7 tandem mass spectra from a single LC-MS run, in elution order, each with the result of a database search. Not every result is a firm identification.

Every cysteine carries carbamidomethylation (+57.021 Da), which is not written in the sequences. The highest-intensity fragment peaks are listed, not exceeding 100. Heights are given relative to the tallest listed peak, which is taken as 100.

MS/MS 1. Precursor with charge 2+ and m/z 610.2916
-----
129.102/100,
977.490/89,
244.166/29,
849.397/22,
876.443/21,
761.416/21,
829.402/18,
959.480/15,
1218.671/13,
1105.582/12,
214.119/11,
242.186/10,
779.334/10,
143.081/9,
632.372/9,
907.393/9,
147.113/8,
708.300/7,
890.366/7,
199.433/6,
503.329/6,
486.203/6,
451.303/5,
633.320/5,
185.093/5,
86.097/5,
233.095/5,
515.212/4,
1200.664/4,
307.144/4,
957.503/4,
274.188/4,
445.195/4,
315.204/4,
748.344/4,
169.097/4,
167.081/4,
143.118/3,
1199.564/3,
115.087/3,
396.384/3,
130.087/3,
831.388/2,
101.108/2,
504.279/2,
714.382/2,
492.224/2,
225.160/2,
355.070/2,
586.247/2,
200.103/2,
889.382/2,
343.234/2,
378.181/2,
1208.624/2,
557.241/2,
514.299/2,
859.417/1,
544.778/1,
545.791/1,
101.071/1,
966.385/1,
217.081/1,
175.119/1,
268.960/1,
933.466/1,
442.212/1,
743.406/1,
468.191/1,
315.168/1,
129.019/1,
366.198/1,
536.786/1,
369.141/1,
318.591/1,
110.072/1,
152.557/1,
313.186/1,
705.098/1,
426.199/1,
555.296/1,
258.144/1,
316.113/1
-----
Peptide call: AAAVQASENACK
Certainty: probable
Other possibilities: none in contention
Chemical formula: C48H82N16O19S
Precursor error: +1.9 ppm
Share of listed intensity explained: 32%
Marked peaks: imm. Q = 101.071; imm. K = 101.108; a2 = 115.087; y1-H2O = 129.102; y1-NH3 = 130.087; b2 = 143.081; y1 = 147.113; b3 = 214.119; y2 = 307.144; b4 = 313.186; y3 = 378.181; y8-H2O^2 = 445.195; y4 = 492.224; y6 = 708.300; y7 = 779.334; y8-H2O = 889.382; y8-NH3 = 890.366; y8 = 907.393
Further peaks fit a co-eluting peptide: EMKDAEQAAPK (2+), giving y2 = 244.166; y3 = 315.204; y5 = 514.299; y7 = 714.382; y8 = 829.402; y9 = 957.503

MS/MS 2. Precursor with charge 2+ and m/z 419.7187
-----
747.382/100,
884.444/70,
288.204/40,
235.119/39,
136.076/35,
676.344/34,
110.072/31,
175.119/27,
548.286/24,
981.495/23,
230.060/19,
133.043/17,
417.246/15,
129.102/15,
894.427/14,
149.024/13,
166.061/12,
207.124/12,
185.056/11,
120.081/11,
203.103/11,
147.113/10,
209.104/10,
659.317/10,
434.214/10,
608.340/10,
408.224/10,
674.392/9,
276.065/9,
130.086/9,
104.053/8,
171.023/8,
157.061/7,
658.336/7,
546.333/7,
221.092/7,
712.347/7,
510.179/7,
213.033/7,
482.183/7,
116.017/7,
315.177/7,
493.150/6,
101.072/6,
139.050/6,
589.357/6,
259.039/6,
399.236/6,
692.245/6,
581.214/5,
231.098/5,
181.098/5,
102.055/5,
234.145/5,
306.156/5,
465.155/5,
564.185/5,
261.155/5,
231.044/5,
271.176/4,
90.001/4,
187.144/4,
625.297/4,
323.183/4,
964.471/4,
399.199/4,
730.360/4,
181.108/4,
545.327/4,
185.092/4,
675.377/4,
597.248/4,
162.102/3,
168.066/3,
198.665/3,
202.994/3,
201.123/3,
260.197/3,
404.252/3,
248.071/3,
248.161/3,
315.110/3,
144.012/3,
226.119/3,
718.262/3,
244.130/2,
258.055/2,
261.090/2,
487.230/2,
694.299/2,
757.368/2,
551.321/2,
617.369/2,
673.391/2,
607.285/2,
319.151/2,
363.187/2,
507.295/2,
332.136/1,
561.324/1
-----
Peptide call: TETVFNK
Certainty: probable
Other possibilities: none in contention
Chemical formula: C37H59N9O13
Precursor error: -0.5 ppm
Share of listed intensity explained: 10%
Marked peaks: imm. E = 102.055; imm. F = 120.081; y1-H2O = 129.102; y1-NH3 = 130.086; y1 = 147.113; a2 = 203.103; b2 = 231.098; y2-NH3 = 244.130; y2 = 261.155; y3 = 408.224; y4 = 507.295; y5 = 608.340
Further peaks fit a co-eluting peptide: CDPHAQMEIR (3+), giving y1 = 175.119; b2 = 276.065; y2 = 288.204; y3 = 417.246; b4 = 510.179; y4 = 548.286; b5 = 581.214; y5 = 676.344; y6 = 747.382; y7 = 884.444; y8 = 981.495

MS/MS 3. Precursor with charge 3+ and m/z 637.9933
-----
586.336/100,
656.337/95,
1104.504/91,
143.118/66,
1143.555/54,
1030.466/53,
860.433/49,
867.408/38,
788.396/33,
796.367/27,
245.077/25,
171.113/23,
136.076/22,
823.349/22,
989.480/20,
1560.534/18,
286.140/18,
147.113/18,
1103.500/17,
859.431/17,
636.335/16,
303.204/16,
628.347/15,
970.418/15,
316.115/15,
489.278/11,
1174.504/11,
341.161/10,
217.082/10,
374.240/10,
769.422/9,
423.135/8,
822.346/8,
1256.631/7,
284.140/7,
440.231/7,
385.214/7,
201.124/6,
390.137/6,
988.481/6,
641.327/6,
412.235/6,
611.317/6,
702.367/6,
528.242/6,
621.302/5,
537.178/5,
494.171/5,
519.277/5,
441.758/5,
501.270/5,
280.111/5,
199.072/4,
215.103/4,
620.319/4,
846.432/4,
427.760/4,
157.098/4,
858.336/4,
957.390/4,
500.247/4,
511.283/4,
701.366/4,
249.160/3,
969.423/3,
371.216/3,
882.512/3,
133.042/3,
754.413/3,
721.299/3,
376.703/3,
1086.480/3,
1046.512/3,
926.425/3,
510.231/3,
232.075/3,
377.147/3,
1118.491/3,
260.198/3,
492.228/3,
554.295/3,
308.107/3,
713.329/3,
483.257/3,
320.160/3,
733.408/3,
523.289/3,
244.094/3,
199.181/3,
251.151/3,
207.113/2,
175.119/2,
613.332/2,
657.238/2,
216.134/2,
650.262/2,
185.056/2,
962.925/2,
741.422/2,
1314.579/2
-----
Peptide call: KSTTTHILYACFDNIK
Certainty: confident
Other possibilities: none in contention
Chemical formula: C85H134N22O26S
Precursor error: +1.1 ppm
Share of listed intensity explained: 35%
Source protein: Small ribosomal subunit protein uS7 (rpsG, A0A0B7GTV5)
Location: 36-51
Marked peaks: imm. C(cam) = 133.042; imm. Y = 136.076; y1 = 147.113; b2 = 216.134; y2 = 260.198; b6-NH3^2 = 320.160; y3 = 374.240; b7-NH3^2 = 376.703; internal FDN = 377.147; b7^2 = 385.214; internal CFD = 423.135; b8^2 = 441.758; internal ACFD = 494.171; b5-H2O = 501.270; b5 = 519.277; b9^2 = 523.289; internal CFDN = 537.178; a6 = 628.347; y5 = 636.335; b6 = 656.337; a7 = 741.422; b7 = 769.422; y6 = 796.367; y7 = 867.408; b8 = 882.512; y8 = 1030.466; y9 = 1143.555; y10 = 1256.631
Further peaks fit a co-eluting peptide: AVDEASDPWGVK (2+), giving b2 = 171.113; b3 = 286.140; y3 = 303.204; y5 = 586.336; y6 = 701.366; y7 = 788.396; y8 = 859.431; y9 = 988.481; y10 = 1103.500

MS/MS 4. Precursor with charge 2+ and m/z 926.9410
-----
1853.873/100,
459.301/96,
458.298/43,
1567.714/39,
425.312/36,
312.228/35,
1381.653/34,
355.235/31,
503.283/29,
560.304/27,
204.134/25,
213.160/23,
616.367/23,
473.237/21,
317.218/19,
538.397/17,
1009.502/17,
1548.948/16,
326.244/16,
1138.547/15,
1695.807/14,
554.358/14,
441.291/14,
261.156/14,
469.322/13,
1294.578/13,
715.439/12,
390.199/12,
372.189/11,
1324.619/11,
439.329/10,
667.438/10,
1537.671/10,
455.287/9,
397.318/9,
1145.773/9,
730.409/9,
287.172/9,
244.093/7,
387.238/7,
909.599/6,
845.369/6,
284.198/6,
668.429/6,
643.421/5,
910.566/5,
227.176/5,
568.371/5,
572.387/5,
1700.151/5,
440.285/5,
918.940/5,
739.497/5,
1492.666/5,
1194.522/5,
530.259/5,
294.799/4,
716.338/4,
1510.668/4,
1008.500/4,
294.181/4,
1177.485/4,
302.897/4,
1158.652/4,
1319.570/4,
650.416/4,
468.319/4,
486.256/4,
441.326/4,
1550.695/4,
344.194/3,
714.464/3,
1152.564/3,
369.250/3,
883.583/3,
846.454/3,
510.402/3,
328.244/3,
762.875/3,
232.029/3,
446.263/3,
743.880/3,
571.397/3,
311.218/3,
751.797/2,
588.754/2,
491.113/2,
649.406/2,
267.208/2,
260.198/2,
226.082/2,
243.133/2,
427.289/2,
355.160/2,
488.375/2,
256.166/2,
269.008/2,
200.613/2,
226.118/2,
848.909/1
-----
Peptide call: TGKGEGWEYDAVNEIGK
Certainty: probable
Other possibilities: none in contention
Chemical formula: C81H121N21O29
Precursor error: +1.9 ppm
Share of listed intensity explained: 13%
Source protein: ABC transporter, substrate-binding protein, family 3 (TPHV1_150011, A0A0B7GR98)
Location: 58-74
Marked peaks: y2 = 204.134; b3 = 287.172; y3 = 317.218; b4 = 344.194; y4 = 446.263; b5 = 473.237; b6 = 530.259; y5 = 560.304; b11-H2O^2 = 588.754; b7 = 716.338; y7 = 730.409; y9 = 1008.500; b11-NH3 = 1177.485; y13-NH3 = 1492.666

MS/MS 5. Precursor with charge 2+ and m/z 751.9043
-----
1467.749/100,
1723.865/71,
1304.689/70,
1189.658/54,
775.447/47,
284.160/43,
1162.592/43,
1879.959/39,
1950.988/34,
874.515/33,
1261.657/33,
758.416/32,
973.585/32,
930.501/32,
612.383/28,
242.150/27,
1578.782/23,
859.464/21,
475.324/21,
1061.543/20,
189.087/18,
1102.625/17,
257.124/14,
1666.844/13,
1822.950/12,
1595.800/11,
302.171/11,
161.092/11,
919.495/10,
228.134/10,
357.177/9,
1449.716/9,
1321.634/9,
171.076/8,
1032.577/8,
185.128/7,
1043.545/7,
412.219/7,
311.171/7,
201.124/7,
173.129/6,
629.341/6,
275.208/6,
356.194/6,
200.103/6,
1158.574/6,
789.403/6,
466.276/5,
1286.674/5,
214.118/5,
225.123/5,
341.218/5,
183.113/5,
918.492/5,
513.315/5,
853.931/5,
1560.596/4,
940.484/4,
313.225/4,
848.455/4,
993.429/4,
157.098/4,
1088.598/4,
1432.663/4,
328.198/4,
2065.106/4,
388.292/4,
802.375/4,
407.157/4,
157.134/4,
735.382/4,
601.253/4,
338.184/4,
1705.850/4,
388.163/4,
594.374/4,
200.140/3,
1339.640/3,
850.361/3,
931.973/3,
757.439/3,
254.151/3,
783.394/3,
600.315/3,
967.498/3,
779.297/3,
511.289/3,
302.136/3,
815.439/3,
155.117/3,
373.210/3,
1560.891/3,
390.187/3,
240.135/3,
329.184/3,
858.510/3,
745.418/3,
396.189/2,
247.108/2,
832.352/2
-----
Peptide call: LQVTMATPTISNAR
Certainty: likely
Other possibilities: LQVTMATPTLSNAR (unlikely)
Marked peaks for the first candidate: b2-NH3 = 225.123; b2 = 242.150; a3 = 313.225; b3 = 341.218; y7 = 758.416; y8 = 859.464; y9 = 930.501; y10 = 1061.543; y11 = 1162.592; y12 = 1261.657

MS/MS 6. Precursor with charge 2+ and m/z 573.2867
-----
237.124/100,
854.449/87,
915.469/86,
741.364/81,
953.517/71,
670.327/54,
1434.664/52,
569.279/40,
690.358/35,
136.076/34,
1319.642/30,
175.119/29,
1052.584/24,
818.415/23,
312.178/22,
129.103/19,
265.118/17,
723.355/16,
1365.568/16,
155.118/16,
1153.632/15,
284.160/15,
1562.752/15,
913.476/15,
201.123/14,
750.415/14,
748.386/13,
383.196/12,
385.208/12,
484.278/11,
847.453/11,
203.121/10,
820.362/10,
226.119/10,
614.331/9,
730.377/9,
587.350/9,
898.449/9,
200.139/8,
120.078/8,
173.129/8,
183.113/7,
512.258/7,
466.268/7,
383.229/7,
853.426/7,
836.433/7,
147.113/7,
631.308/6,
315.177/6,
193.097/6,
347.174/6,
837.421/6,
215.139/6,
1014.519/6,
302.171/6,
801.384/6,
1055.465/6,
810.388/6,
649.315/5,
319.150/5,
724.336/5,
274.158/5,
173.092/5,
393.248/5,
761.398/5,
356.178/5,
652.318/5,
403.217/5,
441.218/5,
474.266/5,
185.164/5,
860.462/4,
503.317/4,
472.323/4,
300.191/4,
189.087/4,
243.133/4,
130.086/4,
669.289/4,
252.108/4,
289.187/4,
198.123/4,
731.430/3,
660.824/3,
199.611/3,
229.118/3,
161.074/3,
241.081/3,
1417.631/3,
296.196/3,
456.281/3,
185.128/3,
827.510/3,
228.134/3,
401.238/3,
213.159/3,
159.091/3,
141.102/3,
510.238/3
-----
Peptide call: MTYYIIGER
Certainty: probable
Other possibilities: none in contention
Chemical formula: C52H80N12O15S
Precursor error: +0.1 ppm
Share of listed intensity explained: 8%
Source protein: ATP synthase, subunit F (FUT82_06430, A0A0B7GTD7)
Location: 1-9
Marked peaks: imm. Y = 136.076; y1 = 175.119; y4 = 474.266; y5 = 587.350; y6 = 750.415; y7 = 913.476; y8 = 1014.519
Further peaks fit a co-eluting peptide: TYTSLTVVLATGAEHR (3+), giving b2 = 265.118; y2 = 312.178; y3 = 441.218; y4 = 512.258; y5 = 569.279; y6 = 670.327; y7 = 741.364; y8 = 854.449; y9 = 953.517; y10 = 1052.584; y11 = 1153.632

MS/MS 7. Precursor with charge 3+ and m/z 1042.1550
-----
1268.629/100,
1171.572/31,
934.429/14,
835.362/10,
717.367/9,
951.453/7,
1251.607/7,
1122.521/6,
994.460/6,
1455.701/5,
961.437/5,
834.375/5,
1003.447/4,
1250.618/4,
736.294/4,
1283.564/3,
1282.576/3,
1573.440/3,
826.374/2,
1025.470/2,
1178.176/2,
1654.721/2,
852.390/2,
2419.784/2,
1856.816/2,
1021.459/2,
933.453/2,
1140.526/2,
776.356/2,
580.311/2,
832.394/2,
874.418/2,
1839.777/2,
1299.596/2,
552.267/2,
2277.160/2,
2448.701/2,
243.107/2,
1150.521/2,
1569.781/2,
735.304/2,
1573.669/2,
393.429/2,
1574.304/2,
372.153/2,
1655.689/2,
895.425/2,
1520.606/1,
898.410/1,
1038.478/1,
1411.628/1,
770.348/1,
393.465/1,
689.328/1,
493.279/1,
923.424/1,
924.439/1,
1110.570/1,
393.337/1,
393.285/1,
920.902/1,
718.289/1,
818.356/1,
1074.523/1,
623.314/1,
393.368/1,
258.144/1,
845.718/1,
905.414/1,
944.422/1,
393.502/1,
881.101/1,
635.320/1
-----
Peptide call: QAEGETHVVSFNQENWPPLEDHSFAQK
Certainty: probable
Other possibilities: none in contention
Chemical formula: C138H198N38O46
Precursor error: +3.5 ppm
Share of listed intensity explained: 73%
Marked peaks: internal NQ = 243.107; y2-NH3 = 258.144; internal NQE = 372.153; y4 = 493.279; internal PPLED = 552.267; y5 = 580.311; internal PPLEDH = 689.328; y6 = 717.367; b7-H2O = 735.304; b7-NH3 = 736.294; b14-NH3^2 = 770.348; y13-NH3^2 = 776.356; y7 = 832.394; b8-H2O = 834.375; b8-NH3 = 835.362; b8 = 852.390; b9-NH3 = 934.429; b9 = 951.453; y8 = 961.437; b10-NH3 = 1021.459; b10 = 1038.478; y9 = 1074.523; y10 = 1171.572; y11-H2O = 1250.618; y11-NH3 = 1251.607; y11 = 1268.629; b12-NH3 = 1282.576; b12 = 1299.596; b16-NH3 = 1839.777; b16 = 1856.816

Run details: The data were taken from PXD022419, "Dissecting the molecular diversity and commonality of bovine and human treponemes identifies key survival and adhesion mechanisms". The proteins underwent trypsin digestion. The experiment used Q Exactive as its mass spectrometer.